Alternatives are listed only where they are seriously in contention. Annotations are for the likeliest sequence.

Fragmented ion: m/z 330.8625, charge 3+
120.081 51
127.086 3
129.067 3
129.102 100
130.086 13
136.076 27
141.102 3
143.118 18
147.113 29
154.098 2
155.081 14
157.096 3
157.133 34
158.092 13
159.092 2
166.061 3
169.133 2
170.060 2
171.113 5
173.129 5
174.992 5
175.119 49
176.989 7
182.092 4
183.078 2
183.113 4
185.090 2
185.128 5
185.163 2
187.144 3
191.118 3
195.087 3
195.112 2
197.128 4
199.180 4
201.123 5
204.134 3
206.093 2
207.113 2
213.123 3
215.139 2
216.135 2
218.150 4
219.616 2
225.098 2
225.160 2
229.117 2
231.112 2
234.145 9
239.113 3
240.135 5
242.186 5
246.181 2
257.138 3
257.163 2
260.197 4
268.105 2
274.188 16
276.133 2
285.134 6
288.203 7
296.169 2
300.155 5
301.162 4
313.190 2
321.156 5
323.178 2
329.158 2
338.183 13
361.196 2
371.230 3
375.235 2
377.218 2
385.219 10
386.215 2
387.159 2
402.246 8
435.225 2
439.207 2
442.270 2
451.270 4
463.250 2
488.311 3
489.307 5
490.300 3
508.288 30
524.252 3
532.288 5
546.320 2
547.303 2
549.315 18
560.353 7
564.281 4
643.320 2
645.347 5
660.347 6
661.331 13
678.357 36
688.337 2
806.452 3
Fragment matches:
* 175.12 = y1+
* 274.19 = y2+
* 402.25 = y3+
* 549.32 = y4+
* 678.36 = y5+
* 806.45 = y6+
* 185.13 = b2+
* 442.27 = b4+
* 158.09 = y1-NH3+
* 257.16 = y2-NH3+
* 385.22 = y3-NH3+
* 532.29 = y4-NH3+
* 660.35 = y5-H2O+
* 661.33 = y5-NH3+
* 451.27 = y7-H2O++
* 213.12 = b4-NH3++
* 157.13 = a2+
* 371.23 = internal-LKE
* 120.08 = immonium F
Likeliest peptide: ALKEFQVR (confidence 99%)
Monoisotopic mass: 989.5658 Da | Error: -0.1 ppm | Matched intensity: 37% | Cleavages seen: 6 of 7

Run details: Digestion: trypsin. Precursors were fragmented using HCD; instrument: Q Exactive HF.